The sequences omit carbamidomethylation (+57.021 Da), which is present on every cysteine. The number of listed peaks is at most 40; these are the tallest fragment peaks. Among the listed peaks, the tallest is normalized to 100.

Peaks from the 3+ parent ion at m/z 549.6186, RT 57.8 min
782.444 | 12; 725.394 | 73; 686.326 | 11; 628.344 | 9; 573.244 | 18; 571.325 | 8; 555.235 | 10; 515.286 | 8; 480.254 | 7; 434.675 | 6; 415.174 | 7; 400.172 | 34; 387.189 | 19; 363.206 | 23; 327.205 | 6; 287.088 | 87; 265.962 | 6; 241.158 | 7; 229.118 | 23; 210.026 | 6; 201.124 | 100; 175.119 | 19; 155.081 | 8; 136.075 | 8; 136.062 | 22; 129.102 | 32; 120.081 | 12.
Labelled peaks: Imm-Y at 136.075, y1 at 175.119, y7²⁺ at 363.206, b3 at 415.174, b5-H2O at 555.235, y5 at 571.325, b5 at 573.244, y6 at 628.344, b6 at 686.326, y7 at 725.394
ID: (carb)-YHASAIHVPGPEVAR
Estimated probability: 90%
Monoisotopic mass: 1645.8325 Da; Precursor mass error: +0.9 ppm; Explained intensity: 32%; Bonds covered: 7 of 14; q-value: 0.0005; Measured neutral mass: 1645.834 Da; Residues whose order the peaks leave open: Y1-A3, S4-A5, H7-V8, P11-A14

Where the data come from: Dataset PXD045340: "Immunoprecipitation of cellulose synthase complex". This one is from Arabidopsis thaliana. Conditions of this sample: material: seedlings; genotype: expressing LTi6b-GFP; treatment: control bait LTi6b-GFP; time: 10 days old; extract: GFP-Trap immunoprecipitation, on-bead trypsin digest. Protease for the digest: trypsin. How were the spectra acquired? On Q Exactive, using HCD.